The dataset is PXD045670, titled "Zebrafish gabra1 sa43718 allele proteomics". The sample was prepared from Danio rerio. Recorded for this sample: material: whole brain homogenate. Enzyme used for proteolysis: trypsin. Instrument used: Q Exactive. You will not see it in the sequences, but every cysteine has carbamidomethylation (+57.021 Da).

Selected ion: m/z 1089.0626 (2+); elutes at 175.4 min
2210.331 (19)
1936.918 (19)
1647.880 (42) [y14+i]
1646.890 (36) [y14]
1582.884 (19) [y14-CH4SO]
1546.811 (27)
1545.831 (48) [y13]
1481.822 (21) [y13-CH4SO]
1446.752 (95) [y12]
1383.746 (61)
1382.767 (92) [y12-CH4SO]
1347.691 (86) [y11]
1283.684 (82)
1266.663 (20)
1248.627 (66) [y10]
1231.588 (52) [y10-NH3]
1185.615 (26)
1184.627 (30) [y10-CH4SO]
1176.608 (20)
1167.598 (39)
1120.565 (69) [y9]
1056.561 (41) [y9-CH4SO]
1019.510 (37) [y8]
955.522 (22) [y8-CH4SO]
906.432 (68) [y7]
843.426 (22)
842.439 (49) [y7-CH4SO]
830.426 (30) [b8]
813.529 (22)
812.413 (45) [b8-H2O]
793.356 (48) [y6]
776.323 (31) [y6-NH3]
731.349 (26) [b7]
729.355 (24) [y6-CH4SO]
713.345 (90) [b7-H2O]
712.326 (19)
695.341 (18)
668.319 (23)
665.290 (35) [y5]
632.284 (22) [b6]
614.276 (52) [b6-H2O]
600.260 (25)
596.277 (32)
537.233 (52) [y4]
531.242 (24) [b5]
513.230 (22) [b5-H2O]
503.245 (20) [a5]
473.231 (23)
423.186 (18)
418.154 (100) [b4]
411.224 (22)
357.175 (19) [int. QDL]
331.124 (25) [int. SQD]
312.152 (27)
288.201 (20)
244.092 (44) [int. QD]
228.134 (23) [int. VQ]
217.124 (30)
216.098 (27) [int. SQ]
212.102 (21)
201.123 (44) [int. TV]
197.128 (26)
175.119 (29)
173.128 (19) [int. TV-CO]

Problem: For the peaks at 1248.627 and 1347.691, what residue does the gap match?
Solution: Here the gap is 99.064, a match for valine (V) with its residue mass of 99.068.

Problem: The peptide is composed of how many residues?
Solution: 19 amino acid residues.

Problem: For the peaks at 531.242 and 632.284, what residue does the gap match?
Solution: The step is 101.042; threonine (T) has residue mass 101.048 and matches it.

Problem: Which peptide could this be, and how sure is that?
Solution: SSQDLTVVVQTLLQQM(+15.99)QDK (confidence 0.99)

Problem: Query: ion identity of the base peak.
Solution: m/z 418.154 is due to b4, that is, the first 4 residues (SSQD), charge 1+.

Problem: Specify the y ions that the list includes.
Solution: y4, y5, y6, y7, y8, y9, y10, y11, y12, y13 and y14.

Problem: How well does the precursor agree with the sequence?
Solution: theoretical_mz=1089.0596; error=+2.8 ppm.

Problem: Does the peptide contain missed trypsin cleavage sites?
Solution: There are none.